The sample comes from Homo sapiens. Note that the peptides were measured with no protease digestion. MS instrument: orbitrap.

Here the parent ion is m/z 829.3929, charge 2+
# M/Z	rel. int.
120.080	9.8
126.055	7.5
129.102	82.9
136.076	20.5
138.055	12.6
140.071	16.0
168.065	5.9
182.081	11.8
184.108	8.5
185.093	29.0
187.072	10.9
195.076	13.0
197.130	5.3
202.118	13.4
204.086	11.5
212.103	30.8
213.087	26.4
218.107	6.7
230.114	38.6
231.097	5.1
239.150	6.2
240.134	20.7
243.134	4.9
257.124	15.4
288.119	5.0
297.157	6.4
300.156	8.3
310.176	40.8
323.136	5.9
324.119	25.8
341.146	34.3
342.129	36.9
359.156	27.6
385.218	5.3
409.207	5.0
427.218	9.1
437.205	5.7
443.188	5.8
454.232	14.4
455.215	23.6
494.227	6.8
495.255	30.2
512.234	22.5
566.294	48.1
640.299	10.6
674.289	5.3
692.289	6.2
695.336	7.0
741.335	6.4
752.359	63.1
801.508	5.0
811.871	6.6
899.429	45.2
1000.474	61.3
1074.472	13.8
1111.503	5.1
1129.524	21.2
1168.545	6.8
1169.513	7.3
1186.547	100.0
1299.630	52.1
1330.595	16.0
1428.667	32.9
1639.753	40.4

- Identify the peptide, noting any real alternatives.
  QTELGETFGEAGQKY [near certain]

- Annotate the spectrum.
  120.08 -> imm F, 136.08 -> imm Y, 182.08 -> y1, 187.07 -> internal-GE, 202.12 -> a2, 212.10 -> b2-H2O, 213.09 -> b2-NH3, 230.11 -> b2, 231.10 -> internal-TE, 243.13 -> internal-EL, 257.12 -> internal-AGQ, 288.12 -> internal-GET, 300.16 -> internal-ELG, 310.18 -> y2, 341.15 -> b3-H2O, 342.13 -> b3-NH3, 359.16 -> b3, 385.22 -> internal-AGQK, 454.23 -> b4-H2O, 455.22 -> b4-NH3, 495.26 -> y4, 512.23 -> b5-NH3, 566.29 -> y5, 640.30 -> b6-H2O, 695.34 -> y6, 741.34 -> b7-H2O, 752.36 -> y7, 899.43 -> y8, 1000.47 -> y9, 1074.47 -> b10-H2O, 1111.50 -> y10-H2O, 1129.52 -> y10, 1169.51 -> y11-NH3, 1186.55 -> y11, 1299.63 -> y12, 1330.60 -> b13-H2O, 1428.67 -> y13